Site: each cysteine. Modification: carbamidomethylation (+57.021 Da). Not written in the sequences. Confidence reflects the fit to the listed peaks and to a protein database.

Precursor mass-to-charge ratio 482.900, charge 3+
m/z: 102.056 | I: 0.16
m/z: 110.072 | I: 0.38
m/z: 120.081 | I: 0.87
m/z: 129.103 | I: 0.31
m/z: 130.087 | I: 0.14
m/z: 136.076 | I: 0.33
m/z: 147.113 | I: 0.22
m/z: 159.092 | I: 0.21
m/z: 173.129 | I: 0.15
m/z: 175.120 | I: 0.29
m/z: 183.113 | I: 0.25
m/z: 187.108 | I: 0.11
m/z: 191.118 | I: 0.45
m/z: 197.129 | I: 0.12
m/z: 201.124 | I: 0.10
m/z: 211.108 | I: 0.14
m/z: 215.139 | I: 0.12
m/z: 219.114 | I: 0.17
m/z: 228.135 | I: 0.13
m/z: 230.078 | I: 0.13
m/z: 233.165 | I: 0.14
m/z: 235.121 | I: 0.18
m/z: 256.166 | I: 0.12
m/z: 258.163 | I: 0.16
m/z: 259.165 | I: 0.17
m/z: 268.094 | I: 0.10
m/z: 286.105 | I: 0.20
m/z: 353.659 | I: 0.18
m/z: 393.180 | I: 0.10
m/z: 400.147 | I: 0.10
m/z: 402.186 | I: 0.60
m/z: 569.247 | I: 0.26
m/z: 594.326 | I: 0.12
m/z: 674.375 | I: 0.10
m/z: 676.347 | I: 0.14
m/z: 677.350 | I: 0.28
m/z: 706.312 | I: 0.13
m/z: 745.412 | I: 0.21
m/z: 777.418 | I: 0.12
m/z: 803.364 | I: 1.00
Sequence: LNDTSLPHSCFR (fairly confident)
Chemical formula: C61H95N19O20S
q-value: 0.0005
Protein's organism: Homo sapiens
Observed mass: 1445.678 Da
Identified fragments: 175.120: y1 | 569.247: y4 | 706.312: y5 | 353.659: y5 2+ | 803.364: y6 | 402.186: y6 2+ | 228.135: b2 | 393.180: y6-H2O 2+ | 211.108: b2-NH3 | 173.129: internal SL-CO | 183.113: internal SL-H2O | 201.124: internal SL | 230.078: internal ND | 235.121: internal PH | 110.072: immonium H | 120.081: immonium F

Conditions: Sample species: Homo sapiens. Recorded for this sample: strain: SK-MEL-103; material: cells; treatment: bait: FLAG-S-NRAS Q61R; extract: tandem affinity purification (anti-FLAG then S-protein). Digestion protease: trypsin. Instrument: Q Exactive; fragmentation: HCD.